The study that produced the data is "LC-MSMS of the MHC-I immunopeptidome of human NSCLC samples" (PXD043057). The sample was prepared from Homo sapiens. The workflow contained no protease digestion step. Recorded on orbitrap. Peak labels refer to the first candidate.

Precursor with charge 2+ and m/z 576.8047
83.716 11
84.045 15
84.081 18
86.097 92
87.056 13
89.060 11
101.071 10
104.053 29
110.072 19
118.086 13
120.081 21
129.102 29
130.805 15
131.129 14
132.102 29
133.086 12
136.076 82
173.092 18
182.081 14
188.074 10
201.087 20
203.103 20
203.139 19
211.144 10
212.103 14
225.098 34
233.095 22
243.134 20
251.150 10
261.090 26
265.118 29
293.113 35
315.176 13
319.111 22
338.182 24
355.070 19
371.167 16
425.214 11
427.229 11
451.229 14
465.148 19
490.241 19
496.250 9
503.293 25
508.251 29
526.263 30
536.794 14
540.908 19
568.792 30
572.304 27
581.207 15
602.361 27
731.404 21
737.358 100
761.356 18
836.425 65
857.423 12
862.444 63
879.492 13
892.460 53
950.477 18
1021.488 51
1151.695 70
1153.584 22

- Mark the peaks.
  132.102 y1; 203.139 y2; 225.098 b2; 338.182 b3; 425.214 b4; 526.263 b5; 737.358 b7; 836.425 b8; 950.477 b9; 508.251 b5-H2O; 496.250 internal PNVNA; 86.097 imm. L/I; 87.056 imm. N; 110.072 imm. H

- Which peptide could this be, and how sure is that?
  SHISTPNVNAL (prob. 99%)

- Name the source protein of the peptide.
  Keratinocyte-associated transmembrane protein 2 (KCT2, Q8NC54), residues 61 to 71.